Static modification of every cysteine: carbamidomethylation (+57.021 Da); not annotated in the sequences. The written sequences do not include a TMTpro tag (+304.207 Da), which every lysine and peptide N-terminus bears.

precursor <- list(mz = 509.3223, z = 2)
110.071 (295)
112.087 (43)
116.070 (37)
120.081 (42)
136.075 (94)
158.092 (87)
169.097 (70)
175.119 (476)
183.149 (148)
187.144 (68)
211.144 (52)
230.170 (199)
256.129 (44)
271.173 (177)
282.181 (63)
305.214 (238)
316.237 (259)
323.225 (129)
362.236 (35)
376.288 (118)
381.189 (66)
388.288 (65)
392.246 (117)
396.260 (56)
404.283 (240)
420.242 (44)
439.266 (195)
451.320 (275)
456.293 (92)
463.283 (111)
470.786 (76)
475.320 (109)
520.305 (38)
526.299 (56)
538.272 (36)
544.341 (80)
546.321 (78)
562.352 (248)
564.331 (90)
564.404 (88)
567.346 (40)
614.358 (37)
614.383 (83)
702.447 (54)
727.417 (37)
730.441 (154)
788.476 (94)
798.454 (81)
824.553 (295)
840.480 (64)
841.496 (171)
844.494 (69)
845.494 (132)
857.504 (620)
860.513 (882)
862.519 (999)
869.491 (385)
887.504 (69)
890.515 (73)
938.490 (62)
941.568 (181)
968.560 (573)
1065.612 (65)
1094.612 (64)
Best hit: VASPALR [0.90]
PTMs: only the fixed ones; Precursor error: -0.3 ppm; Bonds covered: 5 of 6; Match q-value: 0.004; Source protein: Importin subunit alpha-7 (Kpna6, O35345); Taxon: Mus musculus
Ions assigned:
110.071 (295) "?"
112.087 (43) "immonium R-NH3"
116.070 (37) "?"
120.081 (42) "?"
136.075 (94) "?"
158.092 (87) "y(1)-NH3+"
169.097 (70) "?"
175.119 (476) "y(1)+"
183.149 (148) "?"
187.144 (68) "?"
211.144 (52) "?"
230.170 (199) "?"
256.129 (44) "int(ASP)"
271.173 (177) "y(2)-NH3+"
282.181 (63) "int(PAL)"
305.214 (238) "intact tag"
316.237 (259) "?"
323.225 (129) "?"
362.236 (35) "?"
376.288 (118) "a(1)+"
381.189 (66) "?"
388.288 (65) "?"
392.246 (117) "?"
396.260 (56) "?"
404.283 (240) "b(1)+"
420.242 (44) "?"
439.266 (195) "y(4)-NH3+"
451.320 (275) "?"
456.293 (92) "y(4)+"
463.283 (111) "?"
470.786 (76) "?"
475.320 (109) "b(2)+"
520.305 (38) "?"
526.299 (56) "y(5)-NH3+"
538.272 (36) "?"
544.341 (80) "b(3)-H2O+"
546.321 (78) "?"
562.352 (248) "b(3)+"
564.331 (90) "?"
564.404 (88) "?"
567.346 (40) "?"
614.358 (37) "y(6)+"
614.383 (83) "?"
702.447 (54) "a(5)+"
727.417 (37) "?"
730.441 (154) "b(5)+"
788.476 (94) "?"
798.454 (81) "?"
824.553 (295) "?"
840.480 (64) "?"
841.496 (171) "?"
844.494 (69) "?"
845.494 (132) "?"
857.504 (620) "?"
860.513 (882) "?"
862.519 (999) "?"
869.491 (385) "?"
887.504 (69) "?"
890.515 (73) "?"
938.490 (62) "?"
941.568 (181) "?"
968.560 (573) "?"
1065.612 (65) "?"
1094.612 (64) "?"

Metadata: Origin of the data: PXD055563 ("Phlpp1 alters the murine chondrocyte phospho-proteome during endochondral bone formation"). The sample comes from Mus musculus. Conditions of this sample: material: chondrocytes; extract: total protein (unenriched); fraction: 06. Cleavage enzyme: trypsin. The instrument used was Orbitrap Fusion Lumos.